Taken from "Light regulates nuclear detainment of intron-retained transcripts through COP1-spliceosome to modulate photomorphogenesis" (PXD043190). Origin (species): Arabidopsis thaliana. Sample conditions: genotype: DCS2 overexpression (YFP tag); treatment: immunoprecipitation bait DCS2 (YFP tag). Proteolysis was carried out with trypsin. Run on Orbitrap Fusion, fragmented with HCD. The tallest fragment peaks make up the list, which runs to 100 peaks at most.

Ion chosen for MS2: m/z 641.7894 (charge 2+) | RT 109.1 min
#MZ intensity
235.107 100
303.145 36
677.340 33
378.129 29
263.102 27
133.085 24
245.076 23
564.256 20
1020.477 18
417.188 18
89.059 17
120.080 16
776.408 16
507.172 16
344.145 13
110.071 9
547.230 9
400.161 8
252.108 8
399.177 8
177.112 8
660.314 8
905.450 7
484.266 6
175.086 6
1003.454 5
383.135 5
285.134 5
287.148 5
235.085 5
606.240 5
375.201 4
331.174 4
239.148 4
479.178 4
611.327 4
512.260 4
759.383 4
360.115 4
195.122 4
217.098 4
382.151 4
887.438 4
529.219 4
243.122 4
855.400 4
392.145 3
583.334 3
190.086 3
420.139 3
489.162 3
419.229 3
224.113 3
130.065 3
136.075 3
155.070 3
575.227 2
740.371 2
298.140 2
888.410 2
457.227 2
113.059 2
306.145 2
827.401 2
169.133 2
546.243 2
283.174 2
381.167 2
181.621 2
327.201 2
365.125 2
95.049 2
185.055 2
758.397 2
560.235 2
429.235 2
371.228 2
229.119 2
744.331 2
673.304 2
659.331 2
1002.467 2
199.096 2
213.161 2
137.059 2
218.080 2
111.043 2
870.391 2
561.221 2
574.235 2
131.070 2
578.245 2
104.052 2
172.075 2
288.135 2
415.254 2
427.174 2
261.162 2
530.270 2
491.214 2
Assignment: DFDEVLFNHF
Reliability: 99%
Formula: C61H79N13O18
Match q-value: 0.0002
Observed mass: 1281.564 Da
Annotation:
a2 235.11
y2 303.15
y5 677.34
b3 378.13
b2 263.10
DE internal 245.08
y4 564.26
y8 1020.48
y3 417.19
Imm-F 120.08
y6 776.41
b4 507.17
DEV internal 344.15
Imm-H 110.07
y4-17 547.23
y3-17 400.16
NH internal 252.11
y3-18 399.18
y5-17 660.31
y7 905.45
y8-17 1003.45
y2-18 285.13
b5 606.24
LFN internal 375.20
a4 479.18
LFNH internal 512.26
y6-17 759.38
b3-18 360.12
y7-18 887.44
FDE internal 392.15
b4-18 489.16
NH-28 internal 224.11
DEVL internal 457.23
y4-18 546.24
EV internal 229.12
y8-18 1002.47
VL internal 213.16
a5 578.25
LF internal 261.16
FDEV internal 491.21